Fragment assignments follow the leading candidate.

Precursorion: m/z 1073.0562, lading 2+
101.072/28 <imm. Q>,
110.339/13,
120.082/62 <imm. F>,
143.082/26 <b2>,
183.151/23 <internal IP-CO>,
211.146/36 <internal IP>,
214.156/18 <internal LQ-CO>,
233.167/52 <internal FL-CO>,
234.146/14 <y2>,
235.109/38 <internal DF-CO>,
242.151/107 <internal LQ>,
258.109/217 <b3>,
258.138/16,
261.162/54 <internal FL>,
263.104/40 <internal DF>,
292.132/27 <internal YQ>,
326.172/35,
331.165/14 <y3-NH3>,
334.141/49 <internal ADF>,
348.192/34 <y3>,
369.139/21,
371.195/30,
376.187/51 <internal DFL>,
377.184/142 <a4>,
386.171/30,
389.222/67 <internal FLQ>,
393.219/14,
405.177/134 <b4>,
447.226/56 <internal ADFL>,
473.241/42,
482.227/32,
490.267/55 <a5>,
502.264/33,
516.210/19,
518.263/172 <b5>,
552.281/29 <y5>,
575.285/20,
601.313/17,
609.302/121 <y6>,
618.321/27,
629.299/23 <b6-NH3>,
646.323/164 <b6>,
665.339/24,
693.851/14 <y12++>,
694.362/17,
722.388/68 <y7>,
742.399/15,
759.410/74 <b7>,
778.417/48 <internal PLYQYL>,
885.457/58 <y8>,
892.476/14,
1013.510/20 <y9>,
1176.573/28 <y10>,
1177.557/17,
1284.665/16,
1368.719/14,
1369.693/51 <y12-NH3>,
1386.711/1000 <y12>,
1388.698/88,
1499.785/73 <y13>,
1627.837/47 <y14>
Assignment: AADFLQIPLYQYLGGFNSK - 0.99
Molecular formula: C102H149N23O28
Calculated mass: 2144.0942 Da
Precursor mass error: +1.7 ppm
Bonds covered: 14 of 18
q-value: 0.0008
Species: Bacillus subtilis
Cleavage: one end was not made by the enzyme
Order not shown by the fragments: P8-L9, G15-F16, S18-K19

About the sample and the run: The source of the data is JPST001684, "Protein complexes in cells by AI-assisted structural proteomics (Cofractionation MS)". The sample material stems from Bacillus subtilis subsp. subtilis str. 168. Recorded for this sample: strain: 168. Cleavage enzyme: trypsin. Tandem mass spectra were obtained on Q Exactive.